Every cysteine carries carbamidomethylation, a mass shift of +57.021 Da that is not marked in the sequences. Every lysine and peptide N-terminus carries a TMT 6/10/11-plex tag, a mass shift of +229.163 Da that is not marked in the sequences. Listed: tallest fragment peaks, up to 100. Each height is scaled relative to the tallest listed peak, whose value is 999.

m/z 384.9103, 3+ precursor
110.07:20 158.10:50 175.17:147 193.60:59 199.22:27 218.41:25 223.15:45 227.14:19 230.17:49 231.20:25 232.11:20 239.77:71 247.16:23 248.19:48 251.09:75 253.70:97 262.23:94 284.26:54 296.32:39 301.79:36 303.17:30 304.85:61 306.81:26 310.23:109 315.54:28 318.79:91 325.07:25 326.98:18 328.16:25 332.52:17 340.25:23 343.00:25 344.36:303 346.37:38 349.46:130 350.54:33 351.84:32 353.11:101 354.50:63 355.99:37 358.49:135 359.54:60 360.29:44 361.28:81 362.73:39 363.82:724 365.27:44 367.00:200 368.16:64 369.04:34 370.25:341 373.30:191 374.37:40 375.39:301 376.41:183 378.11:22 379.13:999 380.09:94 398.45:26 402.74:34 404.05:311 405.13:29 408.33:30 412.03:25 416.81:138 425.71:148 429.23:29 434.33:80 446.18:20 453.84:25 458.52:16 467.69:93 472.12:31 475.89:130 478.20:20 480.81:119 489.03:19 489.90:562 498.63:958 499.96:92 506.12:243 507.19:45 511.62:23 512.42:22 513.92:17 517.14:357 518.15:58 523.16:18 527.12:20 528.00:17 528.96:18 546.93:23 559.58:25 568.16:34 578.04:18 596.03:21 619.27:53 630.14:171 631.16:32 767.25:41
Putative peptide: RHLLTQR - firm
Calculated mass: 1151.7090 Da
Matched intensity: 39%
Bond coverage: 6 of 6
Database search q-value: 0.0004
Protein match: Pre-mRNA-processing-splicing factor 8 (Prpf8, Q99PV0)
Species: Mus musculus
Stretches of unproven order: none
Matched peaks:
175.17: y1+
262.23: b2++
303.17: y2+
318.79: b3++
375.39: b4++
379.13: p-H2O+++
404.05: y3+
405.13: y3+ 13C
416.81: b5-H2O++
425.71: b5++
480.81: b6-H2O++
489.90: b6++
506.12: b2-NH3+
507.19: b2-NH3+ 13C
517.14: y4+
518.15: y4+ 13C
630.14: y5+
631.16: y5+ 13C
767.25: y6+

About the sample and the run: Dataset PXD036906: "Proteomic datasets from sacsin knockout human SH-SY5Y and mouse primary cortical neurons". Sampled organism(s): Mus musculus. Enzymatic digestion was performed using trypsin. For these spectra the fragmentation method was CID. The fragment scans are low resolution (about ±0.5 m/z).